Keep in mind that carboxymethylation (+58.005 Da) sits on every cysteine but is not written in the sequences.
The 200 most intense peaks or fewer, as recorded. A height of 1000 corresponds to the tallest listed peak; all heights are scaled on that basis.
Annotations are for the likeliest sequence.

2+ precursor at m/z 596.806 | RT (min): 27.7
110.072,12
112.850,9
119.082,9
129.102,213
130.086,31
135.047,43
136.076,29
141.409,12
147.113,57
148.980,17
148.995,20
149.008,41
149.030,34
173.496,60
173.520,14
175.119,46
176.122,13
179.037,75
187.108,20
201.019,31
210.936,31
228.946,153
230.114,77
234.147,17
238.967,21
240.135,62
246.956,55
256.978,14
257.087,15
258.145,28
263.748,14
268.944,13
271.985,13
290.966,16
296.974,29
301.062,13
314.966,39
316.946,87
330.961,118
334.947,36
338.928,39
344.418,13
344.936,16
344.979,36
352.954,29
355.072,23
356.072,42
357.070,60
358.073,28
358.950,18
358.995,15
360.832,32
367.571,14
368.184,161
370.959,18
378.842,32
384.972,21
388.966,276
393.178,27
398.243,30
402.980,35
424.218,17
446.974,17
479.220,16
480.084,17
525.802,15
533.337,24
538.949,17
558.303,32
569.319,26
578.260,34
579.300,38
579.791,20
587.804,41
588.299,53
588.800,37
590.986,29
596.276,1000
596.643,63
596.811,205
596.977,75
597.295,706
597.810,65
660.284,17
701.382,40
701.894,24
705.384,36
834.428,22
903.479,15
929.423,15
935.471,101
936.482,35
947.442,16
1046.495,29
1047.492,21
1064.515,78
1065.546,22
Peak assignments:
| m/z | ion |
|---|---|
| 147.11 | y1 |
| 533.34 | y5 |
| 705.38 | y7 |
| 834.43 | y8 |
| 935.47 | y9 |
| 1064.52 | y10 |
| 258.15 | b2 |
| 660.28 | b6 |
| 947.44 | b9 |
| 1046.50 | b10 |
| 129.10 | y1-H2O |
| 130.09 | y1-NH3 |
| 240.14 | b2-H2O |
| 929.42 | b9-H2O |
| 587.80 | precursor-H2O 2+ |
| 588.30 | precursor-NH3 2+ |
| 596.81 | precursor 2+ |
| 588.80 | precursor-NH3 2+ isotope |
| 936.48 | y9 isotope |
| 1047.49 | b10 isotope |
Ranked matches:
* KETEGDVTSVK (99%)
PTMs: none
Formula: C49H85N13O21
Intensity explained: 20%
Bond coverage: 7 of 10
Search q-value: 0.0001
Source protein: T-complex protein 1 subunit theta (CCT8, P50990)
Taxon: Homo sapiens
Measured neutral mass: 1191.597 Da
Residues the ladder does not order: G5-D6, V7-S9

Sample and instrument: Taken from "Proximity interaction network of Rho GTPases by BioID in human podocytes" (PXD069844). Sample from Homo sapiens. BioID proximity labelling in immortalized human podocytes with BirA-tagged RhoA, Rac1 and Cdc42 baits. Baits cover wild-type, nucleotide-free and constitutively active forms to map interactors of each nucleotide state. Sample details: material: immortalized podocytes, streptavidin pulldown; treatment: BioID bait Cdc42; genotype: wild type. The sample was digested using trypsin. Instrument | Orbitrap Fusion.